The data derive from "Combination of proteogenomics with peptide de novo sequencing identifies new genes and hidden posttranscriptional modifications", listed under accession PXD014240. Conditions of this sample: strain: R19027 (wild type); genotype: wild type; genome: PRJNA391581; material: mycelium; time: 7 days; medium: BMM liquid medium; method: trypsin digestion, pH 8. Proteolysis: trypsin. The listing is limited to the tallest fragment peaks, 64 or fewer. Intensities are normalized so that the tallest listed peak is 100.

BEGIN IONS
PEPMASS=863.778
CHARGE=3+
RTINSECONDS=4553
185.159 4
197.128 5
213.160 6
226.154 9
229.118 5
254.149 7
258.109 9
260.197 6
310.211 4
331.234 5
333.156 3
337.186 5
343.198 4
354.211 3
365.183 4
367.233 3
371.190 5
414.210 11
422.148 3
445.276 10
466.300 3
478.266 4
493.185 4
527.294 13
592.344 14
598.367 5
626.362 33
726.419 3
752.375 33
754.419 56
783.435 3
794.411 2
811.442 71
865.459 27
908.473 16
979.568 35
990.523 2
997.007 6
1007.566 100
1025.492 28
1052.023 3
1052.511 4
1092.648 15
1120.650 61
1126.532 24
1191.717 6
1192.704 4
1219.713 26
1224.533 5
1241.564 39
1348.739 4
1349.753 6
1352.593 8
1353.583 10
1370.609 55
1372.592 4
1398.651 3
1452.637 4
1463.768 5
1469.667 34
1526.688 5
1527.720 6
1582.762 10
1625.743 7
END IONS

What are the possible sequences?
RAADLVQGPVLVEDTC(+57.02)LC(+57.02)FNALK
Posterior probability: 0.99
Runners-up: nothing close

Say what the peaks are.
197.128 (int(PV)); 213.160 (int(LV)); 229.118 (int(DL)); 254.149 (int(GPV)); 258.109 (int(AAD)); 260.197 (y2); 310.211 (int(PVL)); 331.234 (y3); 333.156 (int(FNA)); 367.233 (int(GPVL)); 371.190 (int(AADL)); 414.210 (b4); 422.148 (int(C(+57.02)FN)); 445.276 (y4); 493.185 (int(C(+57.02)FNA)); 527.294 (b5); 592.344 (y5); 598.367 (a6); 626.362 (b6); 752.375 (y6); 754.419 (b7); 794.411 (b8-NH3); 811.442 (b8); 865.459 (y7); 979.568 (a10); 1007.566 (b10); 1025.492 (y8); 1092.648 (a11); 1120.650 (b11); 1126.532 (y9); 1191.717 (a12); 1219.713 (b12); 1224.533 (y10-NH3); 1241.564 (y10); 1352.593 (y11-H2O); 1353.583 (y11-NH3); 1370.609 (y11); 1452.637 (y12-NH3); 1469.667 (y12); 1582.762 (y13)

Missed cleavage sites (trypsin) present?
Missed sites: 1, after R1.

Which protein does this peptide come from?
Inosine triphosphate pyrophosphatase (SMACR_04510, A0A8S8ZZI9), residues 59 to 81.

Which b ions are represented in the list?
b4, b5, b6, b7, b8, b10, b11 and b12.